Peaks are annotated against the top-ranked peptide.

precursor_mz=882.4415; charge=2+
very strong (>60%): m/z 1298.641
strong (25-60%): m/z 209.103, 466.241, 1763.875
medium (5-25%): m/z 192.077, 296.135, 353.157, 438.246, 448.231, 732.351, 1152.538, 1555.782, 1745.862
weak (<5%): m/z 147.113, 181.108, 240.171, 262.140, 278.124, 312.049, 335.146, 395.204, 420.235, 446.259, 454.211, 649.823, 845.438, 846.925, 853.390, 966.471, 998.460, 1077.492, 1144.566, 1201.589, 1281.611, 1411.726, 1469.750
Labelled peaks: 147.113 = y1, 262.140 = y2, 446.259 = y4, 732.351 = y7, 845.438 = y8, 1144.566 = y11, 1201.589 = y12, 1298.641 = y13, 649.823 = y13++, 1411.726 = y14, 1555.782 = y16, 846.925 = y17++, 209.103 = b2, 296.135 = b3, 353.157 = b4, 466.241 = b5, 1281.611 = y13-NH3, 278.124 = b3-H2O, 335.146 = b4-H2O, 448.231 = b5-H2O, 181.108 = a2, 438.246 = a5, 1763.875 = p, 395.204 = int(HSGL), 454.211 = int(PGPMA)
Suggested sequence: AHSGLPGPMALGNDLADK (high)
Modifications: none | Chemical formula: C75H122N22O25S | Calculated mass: 1762.8672 Da | Error: +0.7 ppm | Precursor neutral mass: 1762.868 Da | Stretches of unproven order: P8-A10, G12-D14, L15-A16

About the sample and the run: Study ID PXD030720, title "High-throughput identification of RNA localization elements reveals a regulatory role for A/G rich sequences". Organism of origin: Mus musculus. The study identifies RNA sequence elements in mouse 3′ UTRs that direct transcripts to neurites, using a massively parallel reporter assay in neuronal cell lines. Proteins binding the identified localization elements were found by pull-down with desthiobiotinylated RNA probes from lysates of differentiated CAD or N2a cells, followed by LC-MS/MS. Proteins were cut into peptides with trypsin. Instrument for these spectra: Q Exactive HF. Note that fragments of known charge are reported as if singly charged.